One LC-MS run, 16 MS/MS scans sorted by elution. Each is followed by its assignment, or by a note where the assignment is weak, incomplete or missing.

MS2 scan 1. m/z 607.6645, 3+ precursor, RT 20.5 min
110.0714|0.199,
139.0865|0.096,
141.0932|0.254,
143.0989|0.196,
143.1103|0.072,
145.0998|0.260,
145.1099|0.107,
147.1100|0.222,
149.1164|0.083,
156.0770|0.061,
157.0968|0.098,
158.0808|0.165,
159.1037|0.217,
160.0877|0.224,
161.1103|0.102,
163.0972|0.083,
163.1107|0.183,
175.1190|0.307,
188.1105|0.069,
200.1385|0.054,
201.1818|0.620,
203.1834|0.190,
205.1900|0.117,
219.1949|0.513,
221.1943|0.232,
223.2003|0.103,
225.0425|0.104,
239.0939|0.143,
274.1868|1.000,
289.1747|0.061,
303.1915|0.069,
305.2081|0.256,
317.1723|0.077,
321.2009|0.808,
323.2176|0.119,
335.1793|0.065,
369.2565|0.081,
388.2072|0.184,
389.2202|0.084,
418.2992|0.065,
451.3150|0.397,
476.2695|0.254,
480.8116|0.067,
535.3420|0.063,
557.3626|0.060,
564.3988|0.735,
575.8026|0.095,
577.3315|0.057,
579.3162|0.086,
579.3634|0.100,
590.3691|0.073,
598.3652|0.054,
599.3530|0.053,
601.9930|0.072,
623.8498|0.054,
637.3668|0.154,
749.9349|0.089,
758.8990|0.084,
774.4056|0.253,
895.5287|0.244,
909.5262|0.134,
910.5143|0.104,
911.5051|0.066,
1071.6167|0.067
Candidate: (itraq8)-K(itraq8)NHEEWDVR
ID confidence: 0.95
Marked peaks:
274.1868	y2
175.1190	y1
774.4056	b7^2+
110.0714	H immonium
389.2202	y3
369.2565	b1^2+
601.9930	parent-17^3+
623.8498	b5^2+

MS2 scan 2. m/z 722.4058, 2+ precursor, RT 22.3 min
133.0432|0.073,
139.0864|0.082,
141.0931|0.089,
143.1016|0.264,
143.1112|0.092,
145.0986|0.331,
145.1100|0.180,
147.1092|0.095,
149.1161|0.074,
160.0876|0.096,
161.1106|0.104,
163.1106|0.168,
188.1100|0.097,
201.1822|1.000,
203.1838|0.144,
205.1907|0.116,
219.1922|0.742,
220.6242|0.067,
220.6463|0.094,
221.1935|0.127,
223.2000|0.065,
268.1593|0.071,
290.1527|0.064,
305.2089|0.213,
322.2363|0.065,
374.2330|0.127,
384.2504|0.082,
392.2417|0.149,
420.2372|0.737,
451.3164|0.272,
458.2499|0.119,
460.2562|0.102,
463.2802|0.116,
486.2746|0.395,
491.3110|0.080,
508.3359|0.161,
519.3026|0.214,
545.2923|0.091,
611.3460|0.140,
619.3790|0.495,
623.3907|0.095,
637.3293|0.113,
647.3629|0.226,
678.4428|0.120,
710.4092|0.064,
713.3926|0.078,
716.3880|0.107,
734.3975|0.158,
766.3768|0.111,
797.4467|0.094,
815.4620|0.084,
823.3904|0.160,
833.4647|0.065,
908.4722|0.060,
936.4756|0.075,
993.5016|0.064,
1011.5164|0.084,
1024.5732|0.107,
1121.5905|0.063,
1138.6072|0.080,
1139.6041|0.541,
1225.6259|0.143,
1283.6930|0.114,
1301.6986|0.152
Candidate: (itraq8)-SAC(pam)EGIGK(itraq8)
ID confidence: 0.40
Marked peaks:
451.3164	y1
508.3359	y2
823.3904	b5
392.2417	b1
678.4428	y4
463.2802	b2
637.3293	b3
766.3768	b4
491.3110	y2-17
713.3926	parent-18^2+
936.4756	b6
993.5016	b7

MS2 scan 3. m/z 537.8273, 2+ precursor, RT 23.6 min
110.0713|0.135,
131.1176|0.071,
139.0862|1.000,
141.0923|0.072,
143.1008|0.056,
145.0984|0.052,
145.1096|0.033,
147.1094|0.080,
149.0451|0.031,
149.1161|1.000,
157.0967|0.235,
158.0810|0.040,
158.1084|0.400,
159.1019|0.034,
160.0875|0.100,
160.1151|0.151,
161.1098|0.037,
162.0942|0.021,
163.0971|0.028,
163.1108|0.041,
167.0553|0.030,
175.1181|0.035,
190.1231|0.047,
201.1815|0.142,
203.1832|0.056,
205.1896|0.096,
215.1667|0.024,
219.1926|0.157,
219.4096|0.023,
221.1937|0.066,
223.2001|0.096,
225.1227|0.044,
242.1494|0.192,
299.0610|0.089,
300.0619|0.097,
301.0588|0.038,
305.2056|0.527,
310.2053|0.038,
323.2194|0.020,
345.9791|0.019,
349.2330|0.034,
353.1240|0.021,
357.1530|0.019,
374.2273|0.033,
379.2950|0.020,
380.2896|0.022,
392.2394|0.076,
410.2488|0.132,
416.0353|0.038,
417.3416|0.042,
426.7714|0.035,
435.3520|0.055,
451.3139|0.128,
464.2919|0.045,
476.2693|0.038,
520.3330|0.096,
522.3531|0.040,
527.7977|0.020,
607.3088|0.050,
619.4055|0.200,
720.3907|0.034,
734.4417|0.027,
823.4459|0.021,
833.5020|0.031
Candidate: IQVDPAK(itraq8)
ID confidence: 0.80
Marked peaks:
619.4055	y3
242.1494	b2
451.3139	y1
607.3088	b6-17
225.1227	b2-17
522.3531	y2
833.5020	y5

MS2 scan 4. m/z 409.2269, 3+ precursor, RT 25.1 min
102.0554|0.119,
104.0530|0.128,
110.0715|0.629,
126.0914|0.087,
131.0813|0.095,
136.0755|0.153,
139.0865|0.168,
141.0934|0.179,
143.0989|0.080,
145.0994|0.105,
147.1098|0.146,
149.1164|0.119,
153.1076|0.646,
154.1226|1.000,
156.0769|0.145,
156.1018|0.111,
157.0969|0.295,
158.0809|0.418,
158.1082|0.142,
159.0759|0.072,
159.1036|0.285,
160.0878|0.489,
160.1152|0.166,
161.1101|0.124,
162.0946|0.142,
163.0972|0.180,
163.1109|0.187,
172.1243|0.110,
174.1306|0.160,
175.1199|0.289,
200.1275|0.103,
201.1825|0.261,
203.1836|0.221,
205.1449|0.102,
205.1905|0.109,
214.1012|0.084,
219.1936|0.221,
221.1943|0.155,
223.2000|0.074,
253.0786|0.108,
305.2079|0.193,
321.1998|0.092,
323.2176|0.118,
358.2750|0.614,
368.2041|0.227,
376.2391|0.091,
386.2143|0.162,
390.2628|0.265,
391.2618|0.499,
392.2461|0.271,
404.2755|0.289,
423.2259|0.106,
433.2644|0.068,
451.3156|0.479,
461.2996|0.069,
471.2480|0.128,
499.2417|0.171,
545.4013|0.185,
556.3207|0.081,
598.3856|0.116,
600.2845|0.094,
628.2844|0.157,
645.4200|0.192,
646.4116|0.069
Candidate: NPRMEFK(itraq8)
ID confidence: 0.80
Marked peaks:
451.3156	y1
368.2041	b3
499.2417	b4
628.2844	b5
104.0530	M immonium
471.2480	a4
102.0554	E immonium
598.3856	y2
556.3207	y6^2+

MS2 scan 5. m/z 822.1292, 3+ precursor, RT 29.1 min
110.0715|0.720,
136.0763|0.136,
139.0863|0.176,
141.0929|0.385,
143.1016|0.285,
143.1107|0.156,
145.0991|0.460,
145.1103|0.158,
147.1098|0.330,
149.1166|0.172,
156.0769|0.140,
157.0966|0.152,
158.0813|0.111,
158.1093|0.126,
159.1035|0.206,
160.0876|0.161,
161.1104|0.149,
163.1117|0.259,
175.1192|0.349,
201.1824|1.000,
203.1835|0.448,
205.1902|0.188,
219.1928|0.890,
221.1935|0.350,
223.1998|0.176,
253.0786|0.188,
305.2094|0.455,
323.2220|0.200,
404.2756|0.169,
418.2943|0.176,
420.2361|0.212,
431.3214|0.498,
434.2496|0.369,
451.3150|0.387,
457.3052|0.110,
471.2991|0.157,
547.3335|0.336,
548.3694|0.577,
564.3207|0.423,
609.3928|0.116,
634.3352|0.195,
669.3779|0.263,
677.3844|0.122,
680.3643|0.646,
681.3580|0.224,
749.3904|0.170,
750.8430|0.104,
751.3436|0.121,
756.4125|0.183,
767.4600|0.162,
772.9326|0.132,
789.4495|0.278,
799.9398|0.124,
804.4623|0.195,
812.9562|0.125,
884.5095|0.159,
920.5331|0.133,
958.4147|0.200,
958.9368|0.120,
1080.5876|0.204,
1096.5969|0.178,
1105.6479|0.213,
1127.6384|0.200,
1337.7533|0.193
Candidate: no peptide assigned

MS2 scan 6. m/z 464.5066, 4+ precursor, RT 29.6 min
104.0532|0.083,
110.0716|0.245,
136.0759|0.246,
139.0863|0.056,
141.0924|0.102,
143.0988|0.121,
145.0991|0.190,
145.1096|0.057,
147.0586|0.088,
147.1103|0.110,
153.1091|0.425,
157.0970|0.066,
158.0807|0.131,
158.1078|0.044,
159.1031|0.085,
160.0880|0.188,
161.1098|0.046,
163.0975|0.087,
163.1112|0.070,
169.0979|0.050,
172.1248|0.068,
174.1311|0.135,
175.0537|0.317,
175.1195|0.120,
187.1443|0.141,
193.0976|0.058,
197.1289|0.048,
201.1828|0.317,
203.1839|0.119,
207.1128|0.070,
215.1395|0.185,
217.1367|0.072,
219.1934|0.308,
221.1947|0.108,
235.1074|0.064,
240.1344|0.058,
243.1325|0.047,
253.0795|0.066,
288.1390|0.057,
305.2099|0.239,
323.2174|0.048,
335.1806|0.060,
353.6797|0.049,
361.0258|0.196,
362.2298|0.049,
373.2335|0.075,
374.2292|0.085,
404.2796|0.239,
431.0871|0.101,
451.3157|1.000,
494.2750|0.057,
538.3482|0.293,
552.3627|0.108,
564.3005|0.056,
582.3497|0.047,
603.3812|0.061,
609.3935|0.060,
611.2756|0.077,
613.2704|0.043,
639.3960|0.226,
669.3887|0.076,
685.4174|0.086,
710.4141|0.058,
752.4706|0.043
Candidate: (itraq8)-VVDFNHETASK(itraq8)
ID confidence: 0.35
Marked peaks:
451.3157	y1
538.3482	y2
110.0716	H immonium
404.2796	b1
305.2099	whole tag
609.3935	y3
564.3005	b7-18^2+

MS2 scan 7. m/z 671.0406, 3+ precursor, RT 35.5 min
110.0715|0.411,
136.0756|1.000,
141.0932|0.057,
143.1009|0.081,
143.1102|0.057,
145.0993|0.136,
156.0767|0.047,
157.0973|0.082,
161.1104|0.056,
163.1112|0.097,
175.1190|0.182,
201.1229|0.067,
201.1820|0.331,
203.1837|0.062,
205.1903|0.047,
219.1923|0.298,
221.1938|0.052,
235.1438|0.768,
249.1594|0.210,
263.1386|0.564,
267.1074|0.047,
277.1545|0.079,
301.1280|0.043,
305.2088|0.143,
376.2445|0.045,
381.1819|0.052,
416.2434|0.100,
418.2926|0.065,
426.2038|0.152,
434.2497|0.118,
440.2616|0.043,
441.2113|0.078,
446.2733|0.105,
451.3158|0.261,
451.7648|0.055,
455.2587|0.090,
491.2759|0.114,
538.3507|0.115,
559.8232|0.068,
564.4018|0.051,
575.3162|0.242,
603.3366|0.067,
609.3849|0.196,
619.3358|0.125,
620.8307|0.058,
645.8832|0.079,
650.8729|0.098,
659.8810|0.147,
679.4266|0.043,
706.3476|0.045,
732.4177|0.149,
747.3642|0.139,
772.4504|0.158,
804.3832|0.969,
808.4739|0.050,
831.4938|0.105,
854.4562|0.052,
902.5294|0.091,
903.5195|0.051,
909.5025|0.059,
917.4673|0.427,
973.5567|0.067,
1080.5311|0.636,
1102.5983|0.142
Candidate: (itraq8)-ADQLVAAEHYASK(itraq8)
ID confidence: 0.99
Marked peaks:
136.0756	Y immonium
110.0715	H immonium
451.3158	y1
609.3849	y3
772.4504	y4
732.4177	b4
1102.5983	b8
619.3358	b3
538.3507	y2
491.2759	b2
831.4938	b5
902.5294	b6
455.2587	y5^2+
973.5567	b7
909.5025	y5
376.2445	b1

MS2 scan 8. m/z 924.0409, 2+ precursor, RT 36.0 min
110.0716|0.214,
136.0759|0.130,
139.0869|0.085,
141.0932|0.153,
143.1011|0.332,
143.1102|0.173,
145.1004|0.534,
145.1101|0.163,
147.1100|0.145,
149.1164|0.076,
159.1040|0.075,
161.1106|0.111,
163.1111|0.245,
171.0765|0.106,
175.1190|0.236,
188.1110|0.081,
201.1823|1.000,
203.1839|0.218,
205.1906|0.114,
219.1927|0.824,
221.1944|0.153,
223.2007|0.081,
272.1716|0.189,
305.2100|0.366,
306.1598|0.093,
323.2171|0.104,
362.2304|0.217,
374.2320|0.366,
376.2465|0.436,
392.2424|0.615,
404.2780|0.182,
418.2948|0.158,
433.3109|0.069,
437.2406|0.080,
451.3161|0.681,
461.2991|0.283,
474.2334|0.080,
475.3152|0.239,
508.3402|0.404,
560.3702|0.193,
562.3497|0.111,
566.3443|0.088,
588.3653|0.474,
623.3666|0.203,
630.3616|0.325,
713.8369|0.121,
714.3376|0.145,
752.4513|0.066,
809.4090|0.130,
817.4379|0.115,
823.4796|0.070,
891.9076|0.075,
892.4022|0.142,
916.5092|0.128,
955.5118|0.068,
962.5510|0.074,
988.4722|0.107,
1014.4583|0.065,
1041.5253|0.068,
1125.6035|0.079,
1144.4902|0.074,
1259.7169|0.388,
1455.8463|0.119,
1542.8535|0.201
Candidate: (itraq8)-AVSLGTEYVN(deam)GK(itraq8)
ID confidence: 0.85
Marked peaks:
451.3161	y1
376.2465	b1
508.3402	y2
305.2100	whole tag
475.3152	b2
623.3666	y3
136.0759	Y immonium
562.3497	b3
1125.6035	b8
962.5510	b7

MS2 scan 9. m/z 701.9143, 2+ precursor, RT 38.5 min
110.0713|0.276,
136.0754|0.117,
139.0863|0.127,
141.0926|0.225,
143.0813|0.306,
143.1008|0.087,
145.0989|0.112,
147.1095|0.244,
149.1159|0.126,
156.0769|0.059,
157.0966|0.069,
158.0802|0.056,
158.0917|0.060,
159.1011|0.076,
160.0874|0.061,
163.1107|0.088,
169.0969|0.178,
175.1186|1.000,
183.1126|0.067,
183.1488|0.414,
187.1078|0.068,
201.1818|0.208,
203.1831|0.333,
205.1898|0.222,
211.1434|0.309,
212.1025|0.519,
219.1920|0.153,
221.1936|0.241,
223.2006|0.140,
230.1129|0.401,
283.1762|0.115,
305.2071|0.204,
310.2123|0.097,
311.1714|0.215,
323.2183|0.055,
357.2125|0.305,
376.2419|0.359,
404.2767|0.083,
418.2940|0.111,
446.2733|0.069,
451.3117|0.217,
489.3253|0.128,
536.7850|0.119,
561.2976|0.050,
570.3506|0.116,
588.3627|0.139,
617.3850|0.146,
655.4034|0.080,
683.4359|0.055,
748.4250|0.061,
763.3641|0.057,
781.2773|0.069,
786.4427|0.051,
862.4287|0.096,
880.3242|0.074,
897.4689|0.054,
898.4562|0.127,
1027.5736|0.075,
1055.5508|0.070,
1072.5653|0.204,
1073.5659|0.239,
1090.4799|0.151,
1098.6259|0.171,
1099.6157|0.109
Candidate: (itraq8)-ALQMGFK(itraq8)
ID confidence: 0.80
Marked peaks:
376.2419	b1
451.3117	y1
305.2071	whole tag
617.3850	b3
489.3253	b2
655.4034	y3
1027.5736	y6
748.4250	b4
897.4689	y5-17
786.4427	y4

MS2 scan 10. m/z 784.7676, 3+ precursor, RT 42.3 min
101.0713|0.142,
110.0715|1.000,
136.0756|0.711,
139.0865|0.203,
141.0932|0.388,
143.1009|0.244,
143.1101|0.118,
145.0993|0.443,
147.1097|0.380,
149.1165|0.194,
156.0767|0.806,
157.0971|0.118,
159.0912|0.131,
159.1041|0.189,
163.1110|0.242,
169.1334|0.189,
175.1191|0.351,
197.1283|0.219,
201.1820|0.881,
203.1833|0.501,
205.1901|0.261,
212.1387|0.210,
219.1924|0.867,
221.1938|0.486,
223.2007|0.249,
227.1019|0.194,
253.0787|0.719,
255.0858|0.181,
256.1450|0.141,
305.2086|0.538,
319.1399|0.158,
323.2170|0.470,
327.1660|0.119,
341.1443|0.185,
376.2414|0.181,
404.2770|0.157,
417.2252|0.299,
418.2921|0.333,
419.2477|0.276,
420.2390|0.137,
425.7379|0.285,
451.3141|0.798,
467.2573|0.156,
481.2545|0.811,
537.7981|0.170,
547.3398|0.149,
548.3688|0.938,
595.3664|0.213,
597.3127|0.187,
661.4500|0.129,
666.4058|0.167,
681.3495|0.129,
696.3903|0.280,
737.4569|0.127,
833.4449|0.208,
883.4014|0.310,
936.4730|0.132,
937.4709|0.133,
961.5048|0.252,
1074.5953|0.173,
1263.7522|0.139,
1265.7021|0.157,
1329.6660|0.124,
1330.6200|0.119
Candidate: (itraq8)-YEVHQIPENFELPK(itraq8) at M+1
ID confidence: 0.98
Marked peaks:
110.0715	H immonium
548.3688	y2
481.2545	b5^2+
451.3141	y1
136.0756	Y immonium
417.2252	b4^2+
696.3903	b3
961.5048	b5
833.4449	b4
597.3127	b2
341.1443	internal PEN
1074.5953	b6
537.7981	b6^2+
101.0713	Q immonium
661.4500	y3

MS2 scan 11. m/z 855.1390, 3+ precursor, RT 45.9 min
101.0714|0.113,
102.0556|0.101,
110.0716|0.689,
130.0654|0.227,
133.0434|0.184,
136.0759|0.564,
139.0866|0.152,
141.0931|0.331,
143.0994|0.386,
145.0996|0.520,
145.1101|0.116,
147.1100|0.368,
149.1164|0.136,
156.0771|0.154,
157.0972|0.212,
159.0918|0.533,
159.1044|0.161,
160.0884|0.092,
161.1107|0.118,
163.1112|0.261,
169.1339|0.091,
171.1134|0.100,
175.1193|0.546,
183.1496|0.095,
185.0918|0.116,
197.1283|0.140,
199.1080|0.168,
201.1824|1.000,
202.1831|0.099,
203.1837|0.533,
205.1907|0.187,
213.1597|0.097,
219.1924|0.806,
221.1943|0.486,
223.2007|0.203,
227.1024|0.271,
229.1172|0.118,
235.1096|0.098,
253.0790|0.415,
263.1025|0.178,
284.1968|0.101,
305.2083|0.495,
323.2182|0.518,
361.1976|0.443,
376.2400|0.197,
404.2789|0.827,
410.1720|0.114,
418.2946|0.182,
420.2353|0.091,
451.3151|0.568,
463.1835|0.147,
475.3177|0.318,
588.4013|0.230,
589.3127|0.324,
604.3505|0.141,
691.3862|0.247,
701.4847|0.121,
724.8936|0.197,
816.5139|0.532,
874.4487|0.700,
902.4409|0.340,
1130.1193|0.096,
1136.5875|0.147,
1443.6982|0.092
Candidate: (itraq8)-VALLDPSDNK(itraq8)PTDVEWR
ID confidence: 0.99
Marked peaks:
404.2789	b1
874.4487	y12^2+
175.1193	y1
159.0918	W immonium
816.5139	b5
361.1976	y2
902.4409	y7
589.3127	y4
475.3177	b2
588.4013	b3
724.8936	y9^2+
701.4847	b4
102.0556	E immonium

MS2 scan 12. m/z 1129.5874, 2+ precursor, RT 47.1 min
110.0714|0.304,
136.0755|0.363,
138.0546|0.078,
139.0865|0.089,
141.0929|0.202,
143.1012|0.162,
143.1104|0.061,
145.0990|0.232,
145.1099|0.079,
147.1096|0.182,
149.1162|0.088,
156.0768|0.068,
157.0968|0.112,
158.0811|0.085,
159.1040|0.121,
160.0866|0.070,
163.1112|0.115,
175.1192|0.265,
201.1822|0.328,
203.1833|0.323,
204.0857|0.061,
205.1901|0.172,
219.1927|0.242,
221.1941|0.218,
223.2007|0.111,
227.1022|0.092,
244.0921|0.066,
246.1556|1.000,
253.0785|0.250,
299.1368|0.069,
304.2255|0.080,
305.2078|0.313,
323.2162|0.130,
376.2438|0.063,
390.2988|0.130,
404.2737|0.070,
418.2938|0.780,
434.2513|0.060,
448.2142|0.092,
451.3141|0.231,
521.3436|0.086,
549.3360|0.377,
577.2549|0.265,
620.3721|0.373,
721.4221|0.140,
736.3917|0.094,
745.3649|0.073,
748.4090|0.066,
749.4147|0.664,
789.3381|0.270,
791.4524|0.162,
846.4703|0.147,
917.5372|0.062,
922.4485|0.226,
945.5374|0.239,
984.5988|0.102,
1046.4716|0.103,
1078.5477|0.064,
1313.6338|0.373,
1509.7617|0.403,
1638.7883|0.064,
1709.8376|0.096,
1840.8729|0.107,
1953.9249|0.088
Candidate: (itraq8)-LMAEPVPGISAVPDESN(deam)AR
ID confidence: 0.98
Marked peaks:
246.1556	y2
418.2938	b1
749.4147	b4
1509.7617	y15
549.3360	b2
1313.6338	y13
620.3721	b3
789.3381	y7
577.2549	y5
175.1192	y1
945.5374	b6
846.4703	b5
721.4221	a4
390.2988	a1
1840.8729	y18
1046.4716	y10
1709.8376	y17
227.1022	internal EP
448.2142	y4
521.3436	a2
1638.7883	y16
917.5372	a6

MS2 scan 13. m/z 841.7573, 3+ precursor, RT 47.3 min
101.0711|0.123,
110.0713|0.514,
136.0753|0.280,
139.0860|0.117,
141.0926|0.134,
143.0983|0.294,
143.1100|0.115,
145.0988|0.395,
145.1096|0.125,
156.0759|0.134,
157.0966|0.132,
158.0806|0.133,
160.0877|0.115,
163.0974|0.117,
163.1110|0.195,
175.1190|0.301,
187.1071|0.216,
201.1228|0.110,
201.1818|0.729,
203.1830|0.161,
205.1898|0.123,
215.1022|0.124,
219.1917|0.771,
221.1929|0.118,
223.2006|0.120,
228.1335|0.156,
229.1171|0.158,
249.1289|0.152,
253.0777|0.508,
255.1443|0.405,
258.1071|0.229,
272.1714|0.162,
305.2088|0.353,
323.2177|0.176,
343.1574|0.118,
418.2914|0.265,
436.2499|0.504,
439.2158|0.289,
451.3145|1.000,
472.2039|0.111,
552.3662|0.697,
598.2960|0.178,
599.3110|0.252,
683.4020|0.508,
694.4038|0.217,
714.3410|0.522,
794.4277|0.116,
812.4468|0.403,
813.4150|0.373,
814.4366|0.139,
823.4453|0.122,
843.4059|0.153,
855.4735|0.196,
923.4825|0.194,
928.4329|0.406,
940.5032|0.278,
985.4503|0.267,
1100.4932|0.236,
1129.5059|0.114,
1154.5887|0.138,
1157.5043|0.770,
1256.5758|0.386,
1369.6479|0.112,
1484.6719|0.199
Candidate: (itraq8)-MYDVDGN(deam)GVIDVQEMTK(itraq8)
ID confidence: 0.99
Marked peaks:
451.3145	y1
1157.5043	b8
552.3662	y2
714.3410	b3
683.4020	y3
436.2499	b1
928.4329	b5
812.4468	y4
1256.5758	b9
813.4150	b4
305.2088	whole tag
136.0753	Y immonium
940.5032	y5
985.4503	b6
599.3110	b2
1100.4932	b7
258.1071	internal QE
187.1071	internal DV-28
1484.6719	b11
923.4825	y5-17
229.1171	internal ID
228.1335	internal VQ
1154.5887	y7
157.0966	internal GV
215.1022	internal DV
101.0711	Q immonium
343.1574	internal DVQ
794.4277	y4-18
1129.5059	a8
1369.6479	b10
472.2039	internal DVQE
201.1228	internal ID-28

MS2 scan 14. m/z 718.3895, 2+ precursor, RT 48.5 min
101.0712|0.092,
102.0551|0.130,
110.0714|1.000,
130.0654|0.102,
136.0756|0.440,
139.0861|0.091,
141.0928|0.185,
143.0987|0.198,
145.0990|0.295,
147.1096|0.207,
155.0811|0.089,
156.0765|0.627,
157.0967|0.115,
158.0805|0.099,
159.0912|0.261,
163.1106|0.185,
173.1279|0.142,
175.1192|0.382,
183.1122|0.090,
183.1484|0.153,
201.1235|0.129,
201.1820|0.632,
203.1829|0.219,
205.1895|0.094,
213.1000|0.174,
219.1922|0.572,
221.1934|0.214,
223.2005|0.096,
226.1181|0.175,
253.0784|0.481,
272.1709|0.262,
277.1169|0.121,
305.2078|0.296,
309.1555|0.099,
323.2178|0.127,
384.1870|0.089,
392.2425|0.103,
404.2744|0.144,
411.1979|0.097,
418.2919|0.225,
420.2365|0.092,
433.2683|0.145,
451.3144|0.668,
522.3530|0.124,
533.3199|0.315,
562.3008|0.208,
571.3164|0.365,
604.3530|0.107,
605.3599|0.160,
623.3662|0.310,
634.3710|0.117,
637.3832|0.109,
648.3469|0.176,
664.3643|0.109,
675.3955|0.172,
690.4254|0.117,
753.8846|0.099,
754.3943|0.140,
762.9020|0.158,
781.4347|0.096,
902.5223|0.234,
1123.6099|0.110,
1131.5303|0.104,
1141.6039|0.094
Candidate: (itraq8)-SLEFLSIEGH
ID confidence: 0.45
Marked peaks:
110.0714	H immonium
156.0765	y1
213.1000	y2
102.0551	E immonium
634.3710	b3
392.2425	b1
781.4347	b4

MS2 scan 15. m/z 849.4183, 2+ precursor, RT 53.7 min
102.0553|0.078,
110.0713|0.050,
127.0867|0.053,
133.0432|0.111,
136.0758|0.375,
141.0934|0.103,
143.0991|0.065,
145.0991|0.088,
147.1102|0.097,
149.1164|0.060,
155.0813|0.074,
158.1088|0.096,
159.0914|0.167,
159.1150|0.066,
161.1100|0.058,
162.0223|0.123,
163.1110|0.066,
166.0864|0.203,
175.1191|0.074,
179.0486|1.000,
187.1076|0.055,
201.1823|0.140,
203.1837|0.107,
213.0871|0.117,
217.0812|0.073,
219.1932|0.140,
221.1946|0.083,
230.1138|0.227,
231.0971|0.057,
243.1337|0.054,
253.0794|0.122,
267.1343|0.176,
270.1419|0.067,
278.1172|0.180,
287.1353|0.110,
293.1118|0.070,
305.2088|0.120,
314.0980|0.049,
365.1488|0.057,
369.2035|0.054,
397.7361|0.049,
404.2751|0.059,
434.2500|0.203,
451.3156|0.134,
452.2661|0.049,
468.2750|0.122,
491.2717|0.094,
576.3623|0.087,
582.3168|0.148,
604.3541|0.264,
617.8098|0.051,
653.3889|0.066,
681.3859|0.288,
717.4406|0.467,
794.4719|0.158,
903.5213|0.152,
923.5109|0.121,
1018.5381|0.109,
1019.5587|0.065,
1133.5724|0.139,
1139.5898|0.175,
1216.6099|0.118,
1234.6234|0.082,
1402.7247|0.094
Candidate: (itraq8)-YNVLETDYETF
ID confidence: 0.99
Marked peaks:
136.0758	Y immonium
681.3859	b3
166.0864	y1
267.1343	y2
1139.5898	b7
794.4719	b4
582.3168	b2
468.2750	b1
923.5109	b5
102.0553	E immonium
653.3889	a3

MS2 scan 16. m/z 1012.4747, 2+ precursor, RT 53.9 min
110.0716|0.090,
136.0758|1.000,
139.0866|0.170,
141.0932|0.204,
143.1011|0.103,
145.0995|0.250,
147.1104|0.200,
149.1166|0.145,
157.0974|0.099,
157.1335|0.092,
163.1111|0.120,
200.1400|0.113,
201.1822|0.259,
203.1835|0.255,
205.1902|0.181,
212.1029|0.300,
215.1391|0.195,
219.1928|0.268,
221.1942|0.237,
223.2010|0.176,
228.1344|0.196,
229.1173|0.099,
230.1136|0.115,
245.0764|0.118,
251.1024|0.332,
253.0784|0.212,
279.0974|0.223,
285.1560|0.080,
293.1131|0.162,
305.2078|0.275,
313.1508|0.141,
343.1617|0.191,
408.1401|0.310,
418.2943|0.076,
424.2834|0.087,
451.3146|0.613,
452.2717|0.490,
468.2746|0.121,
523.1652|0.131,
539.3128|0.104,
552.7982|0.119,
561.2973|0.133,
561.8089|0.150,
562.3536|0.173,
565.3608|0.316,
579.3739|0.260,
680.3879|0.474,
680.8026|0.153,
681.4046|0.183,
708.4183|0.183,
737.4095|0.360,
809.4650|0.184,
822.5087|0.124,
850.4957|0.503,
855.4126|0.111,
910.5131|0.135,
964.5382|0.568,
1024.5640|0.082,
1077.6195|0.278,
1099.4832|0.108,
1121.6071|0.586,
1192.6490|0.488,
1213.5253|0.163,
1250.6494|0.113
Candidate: (itraq8)-YNSADEDNFTQVGIF
ID confidence: 0.50
Marked peaks:
136.0758	Y immonium
1213.5253	b8
468.2746	b1
855.4126	b5
1099.4832	b7

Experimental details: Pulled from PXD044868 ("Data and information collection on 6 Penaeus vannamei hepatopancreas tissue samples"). The sample comes from Penaeus vannamei. Shrimp (Penaeus vannamei) were injected with dsRNA against interferon regulatory factor (PvIRF) or control EGFP dsRNA, then infected with white spot syndrome virus 12 h later. Hepatopancreas was collected 12 h after infection, pooled into three subgroups per group, and profiled by iTRAQ quantitative proteomics. Experimental condition: material: hepatopancreas; treatment: white spot syndrome virus infection; time: 12 h post infection. For digestion, trypsin was used. Tandem mass spectra were obtained on Q Exactive HF.